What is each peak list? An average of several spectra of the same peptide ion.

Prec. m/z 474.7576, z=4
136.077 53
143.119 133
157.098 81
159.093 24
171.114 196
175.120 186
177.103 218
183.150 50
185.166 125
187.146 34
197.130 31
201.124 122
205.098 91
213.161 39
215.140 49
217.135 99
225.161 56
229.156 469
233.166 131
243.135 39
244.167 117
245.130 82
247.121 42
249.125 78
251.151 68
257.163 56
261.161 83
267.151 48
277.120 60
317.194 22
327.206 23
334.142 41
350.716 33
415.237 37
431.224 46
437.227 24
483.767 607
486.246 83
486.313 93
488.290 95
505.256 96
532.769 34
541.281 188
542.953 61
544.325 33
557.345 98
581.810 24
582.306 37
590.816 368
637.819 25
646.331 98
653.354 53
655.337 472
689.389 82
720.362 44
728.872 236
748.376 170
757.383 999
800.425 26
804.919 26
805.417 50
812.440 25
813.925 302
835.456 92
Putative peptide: LGVLGFEVDHERNLAAR
Assignment confidence: 0.99
Modifications: none
Chemical formula: C83H134N26O25
Intensity explained: 70%
Bonds covered: 13 of 16
From protein: Acetate kinase (ackA, P0A6A3)
Residues: 349-365
Species: Escherichia coli
Peak labels:
136.077 53 unassigned
143.119 133 a2
157.098 81 internal GV
159.093 24 unassigned
171.114 196 b2
175.120 186 y1
177.103 218 internal GF-CO
183.150 50 unassigned
185.166 125 internal VL-CO
187.146 34 unassigned
197.130 31 unassigned
201.124 122 unassigned
205.098 91 internal GF
213.161 39 internal VL
215.140 49 unassigned
217.135 99 unassigned
225.161 56 unassigned
229.156 469 unassigned
233.166 131 unassigned
243.135 39 unassigned
244.167 117 unassigned
245.130 82 unassigned
247.121 42 unassigned
249.125 78 internal FE-CO
251.151 68 unassigned
257.163 56 unassigned
261.161 83 unassigned
267.151 48 unassigned
277.120 60 internal FE
317.194 22 y3
327.206 23 internal GVLG
334.142 41 internal GFE
350.716 33 y6++
415.237 37 y7++
431.224 46 unassigned
437.227 24 y11+++
483.767 607 y8++
486.246 83 y12+++
486.313 93 unassigned
488.290 95 unassigned
505.256 96 y13+++
532.769 34 y9-NH3++
541.281 188 y9++
542.953 61 y14+++
544.325 33 y5
557.345 98 unassigned
581.810 24 y10-H2O++
582.306 37 y10-NH3++
590.816 368 y10++
637.819 25 unassigned
646.331 98 y11-H2O++
653.354 53 unassigned
655.337 472 y11++
689.389 82 unassigned
720.362 44 y12-NH3++
728.872 236 y12++
748.376 170 y13-H2O++
757.383 999 y13++
800.425 26 unassigned
804.919 26 y14-H2O++
805.417 50 y14-NH3++
812.440 25 y7-NH3
813.925 302 y14++
835.456 92 unassigned

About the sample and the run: The analysed material came from Escherichia coli. Fragmentation | HCD.